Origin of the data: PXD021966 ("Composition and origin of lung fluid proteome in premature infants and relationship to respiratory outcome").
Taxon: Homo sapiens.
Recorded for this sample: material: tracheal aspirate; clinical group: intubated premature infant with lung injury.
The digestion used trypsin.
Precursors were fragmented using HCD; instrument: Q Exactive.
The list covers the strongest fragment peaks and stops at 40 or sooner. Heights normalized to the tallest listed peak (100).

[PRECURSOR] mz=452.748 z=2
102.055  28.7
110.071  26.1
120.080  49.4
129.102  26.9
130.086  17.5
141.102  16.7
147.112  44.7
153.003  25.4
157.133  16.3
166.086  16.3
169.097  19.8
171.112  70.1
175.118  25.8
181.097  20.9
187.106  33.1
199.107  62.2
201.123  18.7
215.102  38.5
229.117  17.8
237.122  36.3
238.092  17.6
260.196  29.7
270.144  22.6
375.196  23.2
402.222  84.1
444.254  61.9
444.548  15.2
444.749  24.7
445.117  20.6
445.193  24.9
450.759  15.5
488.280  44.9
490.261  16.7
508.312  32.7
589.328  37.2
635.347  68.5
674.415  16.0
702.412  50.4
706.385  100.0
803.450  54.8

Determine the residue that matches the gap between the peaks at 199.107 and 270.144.
The two peaks differ by 71.037; this matches alanine (A), residue mass 71.037.

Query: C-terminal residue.
R (arginine).

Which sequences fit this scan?
TPAFLAER [very strong, 99%]

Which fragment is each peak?
102.055 E immonium, 120.080 F immonium, 141.102 internal PA-28, 169.097 internal PA, 171.112 a2, 175.118 y1, 181.097 b2-18, 199.107 b2, 270.144 b3, 375.196 y3, 402.222 y7^2, 488.280 y4, 635.347 y5, 706.385 y6

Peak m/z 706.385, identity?
Ion: y6. m/z: 706.385. Corresponds to the last 6 residues (AFLAER), charge 1+.

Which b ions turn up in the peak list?
b2 and b3.

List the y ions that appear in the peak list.
y1, y3, y4, y5, y6 and y7.

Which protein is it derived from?
Annexin A3 (ANXA3, P12429), residues 250 to 257.